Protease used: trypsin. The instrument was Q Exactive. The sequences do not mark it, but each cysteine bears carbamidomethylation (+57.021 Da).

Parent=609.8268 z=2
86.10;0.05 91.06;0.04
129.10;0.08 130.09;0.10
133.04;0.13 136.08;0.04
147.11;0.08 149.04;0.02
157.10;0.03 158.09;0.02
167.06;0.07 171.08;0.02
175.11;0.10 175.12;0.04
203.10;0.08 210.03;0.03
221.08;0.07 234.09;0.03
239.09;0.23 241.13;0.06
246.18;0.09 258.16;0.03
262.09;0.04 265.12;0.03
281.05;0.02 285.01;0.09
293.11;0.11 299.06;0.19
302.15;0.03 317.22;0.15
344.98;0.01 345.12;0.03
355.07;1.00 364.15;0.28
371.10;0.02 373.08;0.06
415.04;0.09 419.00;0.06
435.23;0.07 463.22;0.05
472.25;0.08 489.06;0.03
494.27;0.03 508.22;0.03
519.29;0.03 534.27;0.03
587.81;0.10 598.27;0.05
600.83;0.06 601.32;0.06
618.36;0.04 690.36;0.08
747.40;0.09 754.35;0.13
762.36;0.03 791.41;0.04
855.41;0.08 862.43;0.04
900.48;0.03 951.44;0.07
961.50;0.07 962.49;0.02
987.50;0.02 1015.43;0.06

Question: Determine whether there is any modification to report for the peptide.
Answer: None to report.

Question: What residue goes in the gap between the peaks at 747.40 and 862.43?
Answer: The gap comes to 115.03. The residue that fits is aspartate (D), residue mass 115.03.

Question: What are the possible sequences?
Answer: TRVDEVSLSGR (99%)

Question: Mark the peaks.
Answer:
175.12	y1
519.29	y5
618.36	y6
747.40	y7
862.43	y8
258.16	b2
472.25	b4
900.48	b8
987.50	b9
158.09	y1-NH3
302.15	y3-NH3
241.13	b2-NH3
600.83	parent-H2O 2+
601.32	parent-NH3 2+
86.10	immonium L/I

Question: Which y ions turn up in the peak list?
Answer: y1, y5, y6, y7 and y8.

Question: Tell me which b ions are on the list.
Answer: b2, b4, b8 and b9.

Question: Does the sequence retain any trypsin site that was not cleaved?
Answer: 1 skipped, after R2.

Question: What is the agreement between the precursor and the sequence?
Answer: Calc. m/z 609.8255, error +2.2 ppm.